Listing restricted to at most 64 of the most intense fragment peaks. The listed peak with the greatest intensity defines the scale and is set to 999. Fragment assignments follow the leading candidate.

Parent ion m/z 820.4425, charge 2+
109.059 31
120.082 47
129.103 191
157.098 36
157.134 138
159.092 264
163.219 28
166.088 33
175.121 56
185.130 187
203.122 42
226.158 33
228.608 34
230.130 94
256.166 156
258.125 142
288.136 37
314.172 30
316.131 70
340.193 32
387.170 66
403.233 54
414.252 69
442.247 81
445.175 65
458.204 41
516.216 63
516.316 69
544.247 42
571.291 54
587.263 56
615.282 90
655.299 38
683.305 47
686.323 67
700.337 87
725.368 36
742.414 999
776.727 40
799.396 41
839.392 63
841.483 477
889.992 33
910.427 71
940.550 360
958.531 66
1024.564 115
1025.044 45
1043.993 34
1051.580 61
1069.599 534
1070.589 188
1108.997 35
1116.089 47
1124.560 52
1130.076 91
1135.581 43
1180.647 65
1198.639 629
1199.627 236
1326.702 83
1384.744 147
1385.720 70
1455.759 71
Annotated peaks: 742.414 [y6], 1198.639 [y10], 1069.599 [y9], 841.483 [y7], 940.550 [y8], 159.092 [Imm-W], 185.130 [b2], 256.166 [b3], 258.125 [AW internal], 157.134 [a2], 230.130 [AW-28 internal], 700.337 [b6], 442.247 [b4], 1455.759 [y12], 316.131 [WE internal], 414.252 [a4], 516.316 [y4], 387.170 [AWE internal], 445.175 [WEE internal], 516.216 [AWEE internal], 1051.580 [y9-18], 175.121 [y1], 403.233 [y3], 571.291 [b5], 1124.560 [b10], 544.247 [WEEV internal], 799.396 [b7], 288.136 [WE-28 internal]
Rank 1: AIAWEEVVPEIVER
Posterior probability: 99%
Modifications: none
Chemical formula: C75H118N18O23
Calculated monoisotopic mass: 1638.8617 Da
Intensity explained: 68%
Bonds covered: 10 of 13
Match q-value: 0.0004
Neutral mass: 1638.870 Da

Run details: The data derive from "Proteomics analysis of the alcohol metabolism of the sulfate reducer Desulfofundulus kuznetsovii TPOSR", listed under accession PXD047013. Sample species: Desulfofundulus sp. TPOSR. Sample conditions: strain: TPOSR (DSM 110707); genome: GCF_011393055.1; material: cells; time: mid-exponential phase. Digestion of the proteins employed trypsin. Acquisition details: instrument Orbitrap Exploris 480, fragmentation HCD.